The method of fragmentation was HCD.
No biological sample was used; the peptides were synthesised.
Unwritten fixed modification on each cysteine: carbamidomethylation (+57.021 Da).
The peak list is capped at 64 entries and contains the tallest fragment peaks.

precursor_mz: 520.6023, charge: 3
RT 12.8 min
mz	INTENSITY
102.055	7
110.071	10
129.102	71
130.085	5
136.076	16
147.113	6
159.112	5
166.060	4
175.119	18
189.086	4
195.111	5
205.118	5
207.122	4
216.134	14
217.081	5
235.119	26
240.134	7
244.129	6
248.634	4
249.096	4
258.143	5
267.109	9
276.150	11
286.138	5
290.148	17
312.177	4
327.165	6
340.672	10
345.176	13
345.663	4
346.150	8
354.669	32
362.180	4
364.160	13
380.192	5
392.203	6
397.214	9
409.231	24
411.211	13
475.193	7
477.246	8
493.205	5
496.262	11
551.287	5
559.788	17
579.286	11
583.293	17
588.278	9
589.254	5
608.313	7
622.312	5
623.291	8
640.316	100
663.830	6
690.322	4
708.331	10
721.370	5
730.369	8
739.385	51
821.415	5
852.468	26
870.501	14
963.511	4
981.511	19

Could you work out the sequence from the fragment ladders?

Converting the precursor at m/z 520.6023 (3+) to neutral mass gives 1558.785 Da.

y-ion series, C-terminus onward, starting at 19.018 (water plus a proton):
y1 175.119: +156.101 = R
y2 312.177: +137.058 = H
y3 409.231: +97.054 = P
y4 496.262: +87.031 = S
y5 583.293: +87.031 = S
y6 640.316: +57.023 = G
y7 739.385: +99.069 = V
y8 852.468: +113.083 = L/I
y9 981.511: +129.043 = E
Gap between the last y ion and the whole peptide (MH+): 578.28 = a stretch of undetermined residues

Reading the b ions from the N-terminus, with a proton (1.007) as the start:
b2 216.134: +215.127 = a gap that fits K + S (order open)
b3 345.176: +129.042 = E
b5 579.286: +234.110 = a gap that fits A + Y, or F + S, or H + P (order open)
b6 708.331: +129.045 = E
b7 821.415: +113.084 = L/I

From these steps alone: (215.127 Da)E(234.110 Da)ELVGSSPHR. I and L are not distinguished.

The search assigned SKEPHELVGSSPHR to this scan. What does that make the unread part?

The gap of 215.127 is SK, calculated 215.127.
The gap of 234.110 is PH, calculated 234.112.
Peptide mass: 1558.785 Da (calculated).

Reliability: 99%
Labelled peaks: immonium E (102.055), immonium H (110.071), y1 (175.119), y3^2 (205.118), internal PH-CO (207.122), b2 (216.134), internal PH (235.119), internal KE-H2O (240.134), internal VGS (244.129), y4^2 (248.634), internal HE-H2O (249.096), internal KE (258.143), internal HE (267.109), b5^2 (290.148), y2 (312.177), b3-H2O (327.165), b3 (345.176), b6-H2O^2 (345.663), internal EPH-H2O (346.150), b6^2 (354.669), internal HEL-H2O (362.180), internal EPH (364.160), internal HEL (380.192), y3-NH3 (392.203), y3 (409.231), b7^2 (411.211), internal PHEL (477.246), internal EPHE (493.205), y4 (496.262), y10^2 (559.788), b5 (579.286), y5 (583.293), y11^2 (608.313), y6-NH3 (623.291), y6 (640.316), y12-H2O^2 (663.830), b6-H2O (690.322), b6 (708.331), y7-H2O (721.370), y7 (739.385), b7 (821.415), y8 (852.468), y9 (981.511)